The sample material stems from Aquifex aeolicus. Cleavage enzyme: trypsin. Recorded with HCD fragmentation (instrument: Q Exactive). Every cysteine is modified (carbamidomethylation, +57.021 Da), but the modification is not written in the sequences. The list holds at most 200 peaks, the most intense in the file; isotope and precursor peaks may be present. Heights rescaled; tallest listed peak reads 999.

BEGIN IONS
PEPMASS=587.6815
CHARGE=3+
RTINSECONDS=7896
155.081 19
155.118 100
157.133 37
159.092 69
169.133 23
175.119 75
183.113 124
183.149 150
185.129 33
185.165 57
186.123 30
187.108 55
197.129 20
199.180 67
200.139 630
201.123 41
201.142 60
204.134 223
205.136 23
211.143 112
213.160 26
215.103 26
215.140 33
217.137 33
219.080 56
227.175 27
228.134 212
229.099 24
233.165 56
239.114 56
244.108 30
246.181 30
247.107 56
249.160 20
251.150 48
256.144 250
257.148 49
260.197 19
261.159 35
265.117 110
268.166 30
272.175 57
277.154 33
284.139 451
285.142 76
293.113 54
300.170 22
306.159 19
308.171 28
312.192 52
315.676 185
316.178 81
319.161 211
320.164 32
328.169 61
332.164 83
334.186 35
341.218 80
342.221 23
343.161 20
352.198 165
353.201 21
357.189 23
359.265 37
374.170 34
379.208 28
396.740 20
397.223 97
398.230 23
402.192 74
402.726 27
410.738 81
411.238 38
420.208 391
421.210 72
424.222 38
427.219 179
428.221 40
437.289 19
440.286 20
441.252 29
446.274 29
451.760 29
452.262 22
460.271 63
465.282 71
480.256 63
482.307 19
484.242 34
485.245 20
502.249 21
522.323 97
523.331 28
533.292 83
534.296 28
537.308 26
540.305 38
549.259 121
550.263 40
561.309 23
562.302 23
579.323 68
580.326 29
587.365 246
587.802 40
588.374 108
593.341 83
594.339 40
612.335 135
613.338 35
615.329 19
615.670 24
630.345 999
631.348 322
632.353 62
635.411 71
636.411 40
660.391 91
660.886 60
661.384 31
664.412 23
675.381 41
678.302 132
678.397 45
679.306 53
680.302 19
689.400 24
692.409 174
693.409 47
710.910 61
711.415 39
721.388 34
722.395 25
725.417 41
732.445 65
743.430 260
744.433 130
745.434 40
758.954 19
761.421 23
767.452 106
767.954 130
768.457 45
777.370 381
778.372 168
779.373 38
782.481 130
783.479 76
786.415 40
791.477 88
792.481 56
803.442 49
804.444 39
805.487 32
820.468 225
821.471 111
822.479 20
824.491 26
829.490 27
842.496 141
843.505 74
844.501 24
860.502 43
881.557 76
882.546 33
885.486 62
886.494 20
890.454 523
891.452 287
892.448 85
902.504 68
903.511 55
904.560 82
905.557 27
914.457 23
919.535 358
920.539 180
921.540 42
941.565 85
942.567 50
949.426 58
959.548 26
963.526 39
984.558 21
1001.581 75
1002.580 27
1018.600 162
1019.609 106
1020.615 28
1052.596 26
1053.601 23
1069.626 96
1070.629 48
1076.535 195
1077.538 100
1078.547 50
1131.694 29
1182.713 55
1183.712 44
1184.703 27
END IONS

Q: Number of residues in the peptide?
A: A total of 16 residues.

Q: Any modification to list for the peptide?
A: Affirmative: deamidation on N14.

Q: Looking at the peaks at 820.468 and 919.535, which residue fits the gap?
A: Observed 99.067, residue mass 99.068, matched to valine (V).

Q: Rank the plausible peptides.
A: {"NLLTHLQVVLPITN(deam)GK": "99%"}

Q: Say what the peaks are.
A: 183.149 is int. LP-CO, 185.165 is int. VL-CO, 186.123 is y2-H2O+, 187.108 is y2-NH3+, 197.129 is int. LT-H2O, 199.180 is int. LL-CO, 200.139 is a2+, 201.142 is a2+ iso1, 204.134 is y2+, 205.136 is y2+ iso1, 211.143 is int. LP, 213.160 is int. VL, 215.140 is int. LT, 227.175 is int. LL, 228.134 is b2+, 239.114 is int. TH, 251.150 is int. HL, 312.192 is int. PIT, 315.676 is y6++, 316.178 is y6++ iso1, 319.161 is y3+, 320.164 is y3+ iso1, 334.186 is int. LTH-H2O, 341.218 is b3+, 342.221 is b3+ iso1, 352.198 is int. LTH, 353.201 is int. LTH iso1, 379.208 is int. HLQ, 410.738 is b7++, 411.238 is b7++ iso1, 420.208 is y4+, 421.210 is y4+ iso1, 427.219 is int. PITN(deam), 428.221 is int. PITN(deam) iso1, 440.286 is int. LQVV, 451.760 is b8-NH3++, 452.262 is b8-NH3++ iso1, 460.271 is b8++, 465.282 is int. LLTH, 480.256 is int. THLQ, 484.242 is int. PITN(deam)G, 485.245 is int. PITN(deam)G iso1, 533.292 is y5+, 534.296 is y5+ iso1, 561.309 is b5-H2O+, 562.302 is b5-NH3+, 579.323 is b5+, 580.326 is b5+ iso1, 612.335 is y6-H2O+, 613.338 is y6-H2O+ iso1, 630.345 is y6+, 631.348 is y6+ iso1, 632.353 is y6+ iso2, 660.391 is y12++, 664.412 is a6+, 675.381 is b6-NH3+, 692.409 is b6+, 693.409 is b6+ iso1, 710.910 is y13++, 711.415 is y13++ iso1, 725.417 is y7-H2O+, 743.430 is y7+, 744.433 is y7+ iso1, 745.434 is y7+ iso2, 767.452 is y14++, 767.954 is y14++ iso1, 768.457 is y14++ iso2, 803.442 is b7-NH3+, 804.444 is b7-NH3+ iso1, 820.468 is b7+, 821.471 is b7+ iso1, 822.479 is b7+ iso2, 824.491 is y8-H2O+, 842.496 is y8+, 843.505 is y8+ iso1, 844.501 is y8+ iso2, 902.504 is b8-NH3+, 903.511 is b8-NH3+ iso1, 919.535 is b8+, 920.539 is b8+ iso1, 921.540 is b8+ iso2, 941.565 is y9+, 942.567 is y9+ iso1, 1001.581 is b9-NH3+, 1002.580 is b9-NH3+ iso1, 1018.600 is b9+, 1019.609 is b9+ iso1, 1020.615 is b9+ iso2, 1052.596 is y10-NH3+, 1053.601 is y10-NH3+ iso1, 1069.626 is y10+, 1070.629 is y10+ iso1, 1131.694 is b10+, 1182.713 is y11+, 1183.712 is y11+ iso1

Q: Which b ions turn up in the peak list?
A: b2, b3, b5, b6, b7, b8, b9 and b10.